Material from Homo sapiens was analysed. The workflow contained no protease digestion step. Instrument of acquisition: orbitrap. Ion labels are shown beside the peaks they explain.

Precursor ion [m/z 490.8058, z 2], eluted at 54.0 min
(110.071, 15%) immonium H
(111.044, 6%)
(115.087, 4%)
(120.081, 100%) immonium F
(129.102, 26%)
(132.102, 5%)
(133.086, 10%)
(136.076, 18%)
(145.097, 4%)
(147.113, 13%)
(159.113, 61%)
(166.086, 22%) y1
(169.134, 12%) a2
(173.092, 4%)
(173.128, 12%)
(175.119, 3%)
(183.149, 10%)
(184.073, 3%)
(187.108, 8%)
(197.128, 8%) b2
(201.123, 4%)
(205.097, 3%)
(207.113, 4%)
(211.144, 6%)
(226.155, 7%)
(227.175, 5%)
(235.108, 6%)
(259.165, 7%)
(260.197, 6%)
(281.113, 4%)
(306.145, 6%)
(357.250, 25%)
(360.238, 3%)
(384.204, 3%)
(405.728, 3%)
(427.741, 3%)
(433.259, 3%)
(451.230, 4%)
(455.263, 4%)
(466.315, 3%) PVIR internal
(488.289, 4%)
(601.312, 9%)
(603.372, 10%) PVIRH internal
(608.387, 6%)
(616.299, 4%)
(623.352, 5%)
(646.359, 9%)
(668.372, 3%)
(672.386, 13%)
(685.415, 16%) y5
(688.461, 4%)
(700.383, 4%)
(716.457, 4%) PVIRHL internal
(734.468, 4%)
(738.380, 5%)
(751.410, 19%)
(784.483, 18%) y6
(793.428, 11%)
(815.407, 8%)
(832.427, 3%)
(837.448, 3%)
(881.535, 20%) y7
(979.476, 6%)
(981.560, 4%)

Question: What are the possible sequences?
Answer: VPVIRHLF - 0.98
Further peaks fit a co-eluting peptide: SVFGTMPLK/2 at m/z 490.27, with y1 147.113, b2 187.108, y2 260.197, y3 357.250, y4 488.289, y6 646.359, y7 793.428